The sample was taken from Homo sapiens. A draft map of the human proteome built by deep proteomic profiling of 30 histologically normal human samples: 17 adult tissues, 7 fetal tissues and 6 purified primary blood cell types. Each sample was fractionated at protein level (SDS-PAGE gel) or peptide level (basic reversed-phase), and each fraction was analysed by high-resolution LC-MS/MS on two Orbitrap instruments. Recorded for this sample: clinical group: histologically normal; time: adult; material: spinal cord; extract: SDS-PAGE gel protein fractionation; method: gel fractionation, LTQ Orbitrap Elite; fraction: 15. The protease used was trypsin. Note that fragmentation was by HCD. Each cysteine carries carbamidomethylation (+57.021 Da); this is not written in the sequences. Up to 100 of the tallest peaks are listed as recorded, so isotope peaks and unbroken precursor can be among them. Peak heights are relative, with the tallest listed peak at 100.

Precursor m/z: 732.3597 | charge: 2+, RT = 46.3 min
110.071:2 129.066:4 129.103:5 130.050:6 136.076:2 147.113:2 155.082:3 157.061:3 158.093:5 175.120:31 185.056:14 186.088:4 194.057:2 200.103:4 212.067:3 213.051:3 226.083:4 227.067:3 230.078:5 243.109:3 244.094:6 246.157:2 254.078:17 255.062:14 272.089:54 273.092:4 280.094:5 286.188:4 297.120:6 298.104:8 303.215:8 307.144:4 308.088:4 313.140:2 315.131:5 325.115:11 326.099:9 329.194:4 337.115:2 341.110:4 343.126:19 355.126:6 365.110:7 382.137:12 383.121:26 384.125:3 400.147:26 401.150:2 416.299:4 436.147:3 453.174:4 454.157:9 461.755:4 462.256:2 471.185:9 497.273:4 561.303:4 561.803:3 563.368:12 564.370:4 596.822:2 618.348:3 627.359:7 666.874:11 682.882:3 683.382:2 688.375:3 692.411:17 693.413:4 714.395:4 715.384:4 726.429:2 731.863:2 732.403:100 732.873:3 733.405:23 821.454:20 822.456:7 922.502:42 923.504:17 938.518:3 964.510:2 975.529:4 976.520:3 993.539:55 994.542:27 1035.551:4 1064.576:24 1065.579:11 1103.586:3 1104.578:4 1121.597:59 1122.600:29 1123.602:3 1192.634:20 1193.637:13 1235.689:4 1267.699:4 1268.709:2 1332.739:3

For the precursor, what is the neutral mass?
1462.705 Da, found by subtracting 1.00728 from the m/z and multiplying the difference by 2.

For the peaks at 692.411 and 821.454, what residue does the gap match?
Subtraction gives 129.043, which matches the residue mass of glutamate (E) (129.043).

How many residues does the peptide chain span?
Its length is 13 residues.

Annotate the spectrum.
175.120 -> y(1) +R, 303.215 -> y(2) +K, 416.299 -> y(3) +I, 563.368 -> y(4) +F, 692.411 -> y(5) +E, 821.454 -> y(6) +E, 922.502 -> y(7) +T, 461.755 -> y(7)++, 993.539 -> y(8) +A, 497.273 -> y(8)++, 1064.576 -> y(9) +A, 1121.597 -> y(10) +G, 561.303 -> y(10)++, 1192.634 -> y(11) +A, 596.822 -> y(11)++, 272.089 -> b(2) +(+42.01)-DN, 343.126 -> b(3) +A, 400.147 -> b(4) +G, 471.185 -> b(5) +A, 158.093 -> y(1)-NH3, 286.188 -> y(2)-NH3, 975.529 -> y(8)-H2O, 976.520 -> y(8)-NH3, 1103.586 -> y(10)-H2O, 1104.578 -> y(10)-NH3, 254.078 -> b(2)-H2O, 255.062 -> b(2)-NH3, 325.115 -> b(3)-H2O, 326.099 -> b(3)-NH3, 382.137 -> b(4)-H2O, 383.121 -> b(4)-NH3, 453.174 -> b(5)-H2O, 454.157 -> b(5)-NH3, 130.050 -> a(1), 244.094 -> a(2), 315.131 -> a(3), 129.066 -> int(AG), 186.088 -> int(NA), 200.103 -> int(AGA), 243.109 -> int(NAG), 273.092 -> b(2) iso1, 384.125 -> b(4)-NH3 iso1, 401.150 -> b(4) iso1, 462.256 -> y(7)++ iso1, 561.803 -> y(10)++ iso1, 564.370 -> y(4) iso1, 693.413 -> y(5) iso1, 822.456 -> y(6) iso1, 923.504 -> y(7) iso1, 994.542 -> y(8) iso1, 1065.579 -> y(9) iso1, 1122.600 -> y(10) iso1, 1123.602 -> y(10) iso2, 1193.637 -> y(11) iso1

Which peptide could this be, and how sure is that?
{"(+42.01)-DNAGAATEEFIKR": "firm, 99%"}

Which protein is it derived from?
Fructose-bisphosphate aldolase C (ALDOC, P09972), residues 319 to 331.